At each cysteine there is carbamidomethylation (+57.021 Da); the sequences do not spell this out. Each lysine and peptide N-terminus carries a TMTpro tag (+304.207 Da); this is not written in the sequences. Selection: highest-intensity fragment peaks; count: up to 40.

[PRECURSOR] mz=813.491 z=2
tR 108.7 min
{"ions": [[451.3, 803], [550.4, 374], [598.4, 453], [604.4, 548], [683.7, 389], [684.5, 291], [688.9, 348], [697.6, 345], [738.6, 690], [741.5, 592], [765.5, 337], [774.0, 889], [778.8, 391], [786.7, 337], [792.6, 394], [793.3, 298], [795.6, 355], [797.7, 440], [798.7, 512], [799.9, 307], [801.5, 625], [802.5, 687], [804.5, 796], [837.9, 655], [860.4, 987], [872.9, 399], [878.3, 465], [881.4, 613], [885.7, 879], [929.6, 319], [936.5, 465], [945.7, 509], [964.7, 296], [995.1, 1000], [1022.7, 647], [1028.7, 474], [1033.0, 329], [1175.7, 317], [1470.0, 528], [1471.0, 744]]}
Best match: SVLHGMVFK
Confidence in the match: 0.99
Also possible: none in contention
Modifications: only the fixed ones
Intensity explained: 30%
Bond coverage: 5 of 8
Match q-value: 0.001
Protein: T-complex protein 1 subunit theta (CCT8, P50990)
Location: 216-224
Species: Homo sapiens
Precursor neutral mass: 1624.967 Da
Annotated peaks:
885.7,y5
451.3,y1
804.5,p-H2O(2+)
1022.7,y6
741.5,b4
604.4,b3
1028.7,b7
598.4,y2
697.6,y3
929.6,b6
1175.7,b8

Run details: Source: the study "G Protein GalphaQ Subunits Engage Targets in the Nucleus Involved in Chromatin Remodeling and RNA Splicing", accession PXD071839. The origin of the sample is Homo sapiens. Recorded for this sample: strain: HEK293A; material: cells; extract: streptavidin pulldown of biotinylated proteins; multiplexed conditions: Galphaq(Q209L)-TurboID, Galphaq(wild type)-TurboID, TurboID-CaaX control. The sample was digested using trypsin. Instrument used: Orbitrap Fusion. Fragmentation used: CID. The fragment scans are low resolution (about ±0.5 m/z).